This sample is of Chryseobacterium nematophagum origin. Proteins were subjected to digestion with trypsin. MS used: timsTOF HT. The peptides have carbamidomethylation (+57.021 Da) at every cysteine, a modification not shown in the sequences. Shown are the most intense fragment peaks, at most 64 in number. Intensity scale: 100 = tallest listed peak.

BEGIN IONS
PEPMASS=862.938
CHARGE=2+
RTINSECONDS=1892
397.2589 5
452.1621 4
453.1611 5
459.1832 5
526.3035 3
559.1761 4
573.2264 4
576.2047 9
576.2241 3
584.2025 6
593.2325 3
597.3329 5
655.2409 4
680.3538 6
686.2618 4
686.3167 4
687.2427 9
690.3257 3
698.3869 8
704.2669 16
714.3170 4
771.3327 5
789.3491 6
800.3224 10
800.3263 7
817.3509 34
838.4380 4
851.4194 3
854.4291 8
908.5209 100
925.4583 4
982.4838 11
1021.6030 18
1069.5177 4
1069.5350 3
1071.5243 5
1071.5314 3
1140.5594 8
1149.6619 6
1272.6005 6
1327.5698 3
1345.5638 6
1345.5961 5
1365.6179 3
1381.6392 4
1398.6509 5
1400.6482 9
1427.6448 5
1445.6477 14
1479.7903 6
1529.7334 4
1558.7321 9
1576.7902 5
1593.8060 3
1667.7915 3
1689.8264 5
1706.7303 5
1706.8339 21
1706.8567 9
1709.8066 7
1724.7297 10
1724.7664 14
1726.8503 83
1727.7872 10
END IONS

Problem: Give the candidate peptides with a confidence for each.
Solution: MNSDQQIPLTAQ(+0.98)HLK
Estimated probability: 98%

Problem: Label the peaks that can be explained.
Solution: 397.2589 (y3), 526.3035 (y4), 597.3329 (y5), 698.3869 (y6), 908.5209 (y8), 1021.6030 (y9), 1149.6619 (y10), 1479.7903 (y13), 1593.8060 (y14), 576.2047 (b5), 704.2669 (b6), 817.3509 (b7), 1576.7902 (y14-NH3), 559.1761 (b5-NH3), 686.2618 (b6-H2O), 687.2427 (b6-NH3), 800.3224 (b7-NH3), 854.4291 (p-NH3++), 459.1832 (SDQQ internal)